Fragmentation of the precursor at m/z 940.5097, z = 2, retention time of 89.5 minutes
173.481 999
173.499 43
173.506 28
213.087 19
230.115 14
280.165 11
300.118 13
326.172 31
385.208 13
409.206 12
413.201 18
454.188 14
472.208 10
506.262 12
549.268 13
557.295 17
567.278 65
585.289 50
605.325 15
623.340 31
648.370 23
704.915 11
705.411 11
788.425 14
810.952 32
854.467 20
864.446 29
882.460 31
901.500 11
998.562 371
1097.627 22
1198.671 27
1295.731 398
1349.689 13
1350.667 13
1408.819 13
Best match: TASPDLPTVPLGSAVEAVR
Match probability: 0.99
PTMs: none
Backbone bonds with an ion: 9 of 18
Neutral mass: 1879.005 Da
Annotated peaks: 1295.731: y13; 998.562: y10; 567.278: b6-H2O; 585.289: b6; 810.952: y16²⁺; 623.340: int(PDLPTV); 326.172: int(PDL); 882.460: b9; 864.446: b9-H2O; 1198.671: y12; 648.370: y13²⁺; 1097.627: y11; 854.467: y17²⁺; 213.087: int(PD); 413.201: int(SPDL); 557.295: a6; 454.188: b5-H2O; 788.425: y8; 300.118: int(SPD); 1408.819: y14; 705.411: y14²⁺+i; 901.500: y9; 704.915: y14²⁺; 472.208: b5

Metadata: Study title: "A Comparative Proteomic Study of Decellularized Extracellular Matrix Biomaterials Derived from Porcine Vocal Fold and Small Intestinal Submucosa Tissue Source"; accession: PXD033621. Organism: Sus scrofa. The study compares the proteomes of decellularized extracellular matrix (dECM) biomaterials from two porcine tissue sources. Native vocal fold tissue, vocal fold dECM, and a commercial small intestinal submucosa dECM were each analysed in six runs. Vocal fold dECM made by NaCl lysis, nuclease and isopropanol washes, then cryomilling. Lysates run as a single stacking gel band, reduced with DTT, alkylated with iodoacetic acid, trypsin digested. Nano-LC C18 3 h gradient, Orbitrap Fusion, HCD top speed. Sample conditions: material: vocal fold; treatment: native (not decellularized). Proteins were subjected to digestion with trypsin. These spectra were measured on Orbitrap Fusion.